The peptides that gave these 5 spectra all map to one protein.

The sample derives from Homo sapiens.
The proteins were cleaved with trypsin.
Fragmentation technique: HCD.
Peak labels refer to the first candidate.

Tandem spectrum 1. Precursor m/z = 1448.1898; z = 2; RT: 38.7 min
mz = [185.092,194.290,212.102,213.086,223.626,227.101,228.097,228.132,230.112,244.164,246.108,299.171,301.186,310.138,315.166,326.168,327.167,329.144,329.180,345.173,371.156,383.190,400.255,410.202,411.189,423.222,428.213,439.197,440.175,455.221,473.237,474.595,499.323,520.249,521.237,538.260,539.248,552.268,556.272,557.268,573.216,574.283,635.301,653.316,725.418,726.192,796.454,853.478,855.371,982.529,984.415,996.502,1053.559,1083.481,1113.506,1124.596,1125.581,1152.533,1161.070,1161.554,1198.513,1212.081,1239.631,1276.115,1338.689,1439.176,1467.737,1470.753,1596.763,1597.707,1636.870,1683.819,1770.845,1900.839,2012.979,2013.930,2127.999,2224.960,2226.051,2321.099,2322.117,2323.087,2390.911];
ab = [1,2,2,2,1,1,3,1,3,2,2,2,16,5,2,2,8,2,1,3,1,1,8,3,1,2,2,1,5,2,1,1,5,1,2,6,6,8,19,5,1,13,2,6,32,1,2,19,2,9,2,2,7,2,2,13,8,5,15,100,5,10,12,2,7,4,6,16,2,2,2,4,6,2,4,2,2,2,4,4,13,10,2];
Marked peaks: y2+ +PK at 244.164, y3+ +G at 301.186, y4+ +V at 400.255, y5+ +V at 499.323, y7+ +PE at 725.418, y8+ +A at 796.454, y9+ +G at 853.478, y10+ +E at 982.529, y11+ +A at 1053.559, y12+ +A at 1124.596, y13+ +D at 1239.631, y14+ +V at 1338.689, y15+ +E at 1467.737, y16+ +E at 1596.763, y17+ +S at 1683.819, y18+ +S at 1770.845, y20+ +LE at 2012.979, y21+ +D at 2127.999, y23+ +PP at 2322.117, y23++ at 1161.554, y24++ +T at 1212.081, y25++ +Q at 1276.115, b3+ +TGS at 246.108, b4+ +V at 345.173, b5+ +Q at 473.237, b6+ +T at 574.283, b10+ at 996.502, y23-H2O++ at 1152.533, b3-H2O+ at 228.097, b4-H2O+ at 327.167, b5-H2O+ at 455.221, b6-H2O+ at 556.272, b7-H2O+ at 653.316, precursor-H2O++ at 1439.176, internal-PD-CO at 185.092, internal-QT-H2O at 212.102, internal-PD at 213.086, internal-PE at 227.101, internal-QT at 230.112, internal-PPD at 310.138, internal-SVQ at 315.166, internal-AAEG at 329.144, internal-VQT at 329.180, internal-TPPD at 411.189, internal-PPDL at 423.222, internal-PPDLE at 552.268
Candidate sequences:
- TGSVQTPPDLESSEEVDAAEGAPEVVGPK (firm)

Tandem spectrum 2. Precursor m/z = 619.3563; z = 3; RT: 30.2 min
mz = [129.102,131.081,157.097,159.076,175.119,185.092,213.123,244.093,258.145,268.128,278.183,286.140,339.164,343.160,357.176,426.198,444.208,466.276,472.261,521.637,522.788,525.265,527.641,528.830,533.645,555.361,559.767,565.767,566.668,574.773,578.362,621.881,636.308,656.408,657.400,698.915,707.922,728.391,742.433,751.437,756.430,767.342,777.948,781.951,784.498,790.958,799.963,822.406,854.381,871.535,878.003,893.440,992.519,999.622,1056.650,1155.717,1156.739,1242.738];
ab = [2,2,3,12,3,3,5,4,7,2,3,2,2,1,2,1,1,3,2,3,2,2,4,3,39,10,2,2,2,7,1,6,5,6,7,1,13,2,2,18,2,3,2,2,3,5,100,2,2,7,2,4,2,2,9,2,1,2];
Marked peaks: y1+ +R at 175.119, y5+ at 555.361, y5++ at 278.183, y6+ +T at 656.408, y7+ +K at 784.498, y8+ +S at 871.535, y9+ +K at 999.622, y10+ +G at 1056.650, y10++ at 528.830, y11+ +V at 1155.717, y11++ at 578.362, y12++ +S at 621.881, y13++ +A at 657.400, y14++ +T at 707.922, y15++ +S at 751.437, y16++ +P at 799.963, y16+++ at 533.645, y17+++ +V at 566.668, y18++ +G at 878.003, b2+ +TG at 159.076, b3+ +V at 258.145, b16++ at 756.430, y14-H2O++ at 698.915, y15-H2O++ at 742.433, y16-H2O++ at 790.958, b6-H2O+ at 525.265, a2+ at 131.081, internal-GV-CO at 129.102, internal-GV at 157.097, internal-PS at 185.092, internal-PST-H2O at 268.128, internal-PST at 286.140, internal-PSTA at 357.176, internal-PSTAS at 444.208
Candidate sequences:
- TGVPSTASVGKSKTPLVAR (firm)

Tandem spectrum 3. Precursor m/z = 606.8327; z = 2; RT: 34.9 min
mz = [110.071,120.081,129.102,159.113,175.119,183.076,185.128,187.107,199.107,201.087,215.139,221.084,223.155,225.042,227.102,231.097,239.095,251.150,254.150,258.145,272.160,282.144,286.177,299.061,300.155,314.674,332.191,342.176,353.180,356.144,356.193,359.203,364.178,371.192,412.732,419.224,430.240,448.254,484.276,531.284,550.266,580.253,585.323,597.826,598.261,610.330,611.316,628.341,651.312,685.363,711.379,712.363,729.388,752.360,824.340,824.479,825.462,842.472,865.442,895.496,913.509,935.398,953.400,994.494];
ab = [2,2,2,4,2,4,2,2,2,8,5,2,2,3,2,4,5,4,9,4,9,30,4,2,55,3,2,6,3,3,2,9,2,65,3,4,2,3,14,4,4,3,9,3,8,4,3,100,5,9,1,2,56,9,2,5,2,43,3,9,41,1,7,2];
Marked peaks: y1+ +R at 175.119, y3+ +PS at 359.203, y4+ +A at 430.240, y5+ +T at 531.284, y6+ +P at 628.341, y6++ at 314.674, y7+ +T at 729.388, y8+ +L at 842.472, y9+ +A at 913.509, b2+ +(ac)-AS at 201.087, b3+ +V at 300.155, b4+ +A at 371.192, b5+ +L at 484.276, b6+ +T at 585.323, y3-NH3+ at 342.176, y6-H2O+ at 610.330, y6-NH3+ at 611.316, y7-H2O+ at 711.379, y7-NH3+ at 712.363, y7-H2O++ at 356.193, y8-H2O++ at 412.732, y9-H2O+ at 895.496, y9-H2O++ at 448.254, b2-H2O+ at 183.076, b3-H2O+ at 282.144, b4-H2O+ at 353.180, a3+ at 272.160, precursor-H2O++ at 597.826, internal-SV-CO at 159.113, internal-AL at 185.128, internal-SV at 187.107, internal-TP at 199.107, internal-LT at 215.139, internal-SVA at 258.145, internal-ALT at 286.177
Candidate sequences:
- (ac)-ASVALTPTAPSR (firm)
Further peaks fit a co-eluting peptide: HIMSEPEEITTMSGQK [z=3] - b2+ at 251.150, y3+ at 332.191, y4+ at 419.224, y5+ at 550.266, b5+ at 598.261, y6+ at 651.312, y7+ at 752.360, y8+ at 865.442, b8+ at 953.400

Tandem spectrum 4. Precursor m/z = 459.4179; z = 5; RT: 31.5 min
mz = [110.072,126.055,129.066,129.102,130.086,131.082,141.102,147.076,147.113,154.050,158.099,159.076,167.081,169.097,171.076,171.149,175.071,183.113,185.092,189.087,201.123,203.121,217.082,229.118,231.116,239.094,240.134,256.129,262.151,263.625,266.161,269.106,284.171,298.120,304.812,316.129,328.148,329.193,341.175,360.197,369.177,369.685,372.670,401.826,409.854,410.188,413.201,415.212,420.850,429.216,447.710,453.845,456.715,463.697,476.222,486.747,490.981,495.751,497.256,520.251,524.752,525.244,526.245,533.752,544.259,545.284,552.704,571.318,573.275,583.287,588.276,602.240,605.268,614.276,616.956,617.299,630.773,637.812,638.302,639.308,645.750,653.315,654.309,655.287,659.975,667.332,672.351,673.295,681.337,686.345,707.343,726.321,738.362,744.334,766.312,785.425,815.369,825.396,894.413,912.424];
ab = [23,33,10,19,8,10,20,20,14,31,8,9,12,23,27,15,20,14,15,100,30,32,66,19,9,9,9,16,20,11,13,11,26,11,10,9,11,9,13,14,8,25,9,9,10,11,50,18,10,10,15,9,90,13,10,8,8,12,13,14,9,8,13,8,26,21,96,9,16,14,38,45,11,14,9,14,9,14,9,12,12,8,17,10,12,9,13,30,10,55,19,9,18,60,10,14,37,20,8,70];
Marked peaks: y1+ +K at 147.113, y2+ +H at 284.171, y3+ +M at 415.212, y4+ +E at 544.259, y5+ +E at 673.295, y6+ +A at 744.334, y6++ at 372.670, y7+ +A at 815.369, y8+ +P at 912.424, y8++ at 456.715, y8+++ at 304.812, y11++ +PSM at 614.276, y11+++ at 409.854, y17+++ at 616.956, y18+++ +E at 659.975, b2+ +SE at 217.082, y1-H2O+ at 129.102, y1-NH3+ at 130.086, y2-H2O+ at 266.161, y4-H2O+ at 526.245, y4-H2O++ at 263.625, y5-H2O+ at 655.287, y5-H2O++ at 328.148, y6-H2O+ at 726.321, y8-H2O+ at 894.413, y8-H2O++ at 447.710, y11-H2O++ at 605.268, b10-H2O++ at 524.752, b10-NH3++ at 525.244, a2+ at 189.087, internal-PAA at 240.134, internal-PAAE at 369.177, internal-LPSM at 429.216, Imm-H at 110.072, y11+++ isotope at 410.188
Candidate sequences:
- SEVEEGHGKLPSMPAAEEMHK (firm)

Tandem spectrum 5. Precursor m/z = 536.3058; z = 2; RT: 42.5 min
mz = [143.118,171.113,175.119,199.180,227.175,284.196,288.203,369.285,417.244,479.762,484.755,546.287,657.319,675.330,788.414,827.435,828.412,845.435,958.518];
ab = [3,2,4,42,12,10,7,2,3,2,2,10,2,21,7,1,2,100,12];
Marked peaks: y1+ +R at 175.119, y2+ +L at 288.203, y3+ +Q(deam) at 417.244, y4+ +E at 546.287, y5+ +E at 675.330, y6+ +L at 788.414, y7+ +G at 845.435, y8+ +L at 958.518, y8++ at 479.762, b2+ +LL at 227.175, b3+ +G at 284.196, y5-H2O+ at 657.319, y7-NH3+ at 828.412, a2+ at 199.180, internal-LG-CO at 143.118, internal-LG at 171.113
Candidate sequences:
- LLGLEEQ(deam)LR (firm)

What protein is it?
Protein ITPRID2 (ITPRID2, P28290).

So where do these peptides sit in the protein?
LLGLEEQLR (1026-1034), TGVPSTASVGKSKTPLVAR (1127-1145), ASVALTPTAPSR (1151-1162), TGSVQTPPDLESSEEVDAAEGAPEVVGPK (1163-1191), SEVEEGHGKLPSMPAAEEMHK (1192-1212).

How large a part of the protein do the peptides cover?
A total of 90 of 1259 residues (7%).